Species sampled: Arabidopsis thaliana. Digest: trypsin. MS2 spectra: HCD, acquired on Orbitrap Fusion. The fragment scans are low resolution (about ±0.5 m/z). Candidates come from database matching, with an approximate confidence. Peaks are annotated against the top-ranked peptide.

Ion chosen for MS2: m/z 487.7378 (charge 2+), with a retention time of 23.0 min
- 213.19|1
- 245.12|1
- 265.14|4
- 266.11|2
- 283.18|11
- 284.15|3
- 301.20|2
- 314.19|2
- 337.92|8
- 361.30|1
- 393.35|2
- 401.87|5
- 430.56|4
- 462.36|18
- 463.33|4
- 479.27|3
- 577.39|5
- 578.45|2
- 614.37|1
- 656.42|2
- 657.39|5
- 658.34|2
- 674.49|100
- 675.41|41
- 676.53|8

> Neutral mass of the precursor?
The value is 973.461 Da, the product of (m/z − 1.00728) and 2.

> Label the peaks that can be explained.
361.30 (y2), 462.36 (y3), 577.39 (y4), 674.49 (y5), 337.92 (y5++), 401.87 (y6++), 430.56 (y7++), 301.20 (b3), 614.37 (b6), 657.39 (y5-NH3), 283.18 (b3-H2O), 463.33 (y3 iso1), 578.45 (y4 iso1), 658.34 (y5-NH3 iso1), 675.41 (y5 iso1)

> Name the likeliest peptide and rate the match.
DGKPDTWR, 99%